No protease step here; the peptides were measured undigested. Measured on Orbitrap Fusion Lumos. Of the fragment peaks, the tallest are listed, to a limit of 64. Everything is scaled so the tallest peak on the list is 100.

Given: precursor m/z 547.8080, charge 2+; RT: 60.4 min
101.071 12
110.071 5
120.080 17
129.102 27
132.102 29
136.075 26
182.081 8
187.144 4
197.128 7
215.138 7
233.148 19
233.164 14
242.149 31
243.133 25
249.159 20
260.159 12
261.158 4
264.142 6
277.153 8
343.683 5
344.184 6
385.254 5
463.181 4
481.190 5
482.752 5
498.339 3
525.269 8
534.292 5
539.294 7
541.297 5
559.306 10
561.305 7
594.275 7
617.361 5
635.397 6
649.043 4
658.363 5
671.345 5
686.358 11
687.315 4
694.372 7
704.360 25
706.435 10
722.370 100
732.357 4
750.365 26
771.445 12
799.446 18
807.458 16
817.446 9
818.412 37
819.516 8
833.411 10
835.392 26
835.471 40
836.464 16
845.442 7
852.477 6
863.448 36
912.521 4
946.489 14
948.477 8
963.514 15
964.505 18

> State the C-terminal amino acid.
Leucine or isoleucine, written L/I.

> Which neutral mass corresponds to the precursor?
Evaluating 2 × (m/z − 1.00728) gives 1093.601 Da.

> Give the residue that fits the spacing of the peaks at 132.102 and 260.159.
The peaks are 128.057 apart, matching glutamine (Q) with residue mass 128.059.

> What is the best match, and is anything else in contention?
1. KLTESYIQL [probable]

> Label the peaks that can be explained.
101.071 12 Imm-Q
110.071 5 unassigned
120.080 17 unassigned
129.102 27 unassigned
132.102 29 y1
136.075 26 Imm-Y
182.081 8 unassigned
187.144 4 unassigned
197.128 7 unassigned
215.138 7 unassigned
233.148 19 unassigned
233.164 14 unassigned
242.149 31 y2-H2O
243.133 25 y2-NH3
249.159 20 unassigned
260.159 12 y2
261.158 4 unassigned
264.142 6 unassigned
277.153 8 unassigned
343.683 5 unassigned
344.184 6 unassigned
385.254 5 unassigned
463.181 4 unassigned
481.190 5 int(TESY)
482.752 5 unassigned
498.339 3 unassigned
525.269 8 unassigned
534.292 5 unassigned
539.294 7 p-NH3(2+)
541.297 5 b5-H2O
559.306 10 b5
561.305 7 unassigned
594.275 7 unassigned
617.361 5 unassigned
635.397 6 unassigned
649.043 4 unassigned
658.363 5 unassigned
671.345 5 unassigned
686.358 11 unassigned
687.315 4 unassigned
694.372 7 a6
704.360 25 b6-H2O
706.435 10 unassigned
722.370 100 b6
732.357 4 unassigned
750.365 26 unassigned
771.445 12 unassigned
799.446 18 unassigned
807.458 16 unassigned
817.446 9 b7-H2O
818.412 37 unassigned
819.516 8 unassigned
833.411 10 unassigned
835.392 26 unassigned
835.471 40 unassigned
836.464 16 unassigned
845.442 7 unassigned
852.477 6 unassigned
863.448 36 unassigned
912.521 4 unassigned
946.489 14 b8-NH3
948.477 8 unassigned
963.514 15 b8
964.505 18 unassigned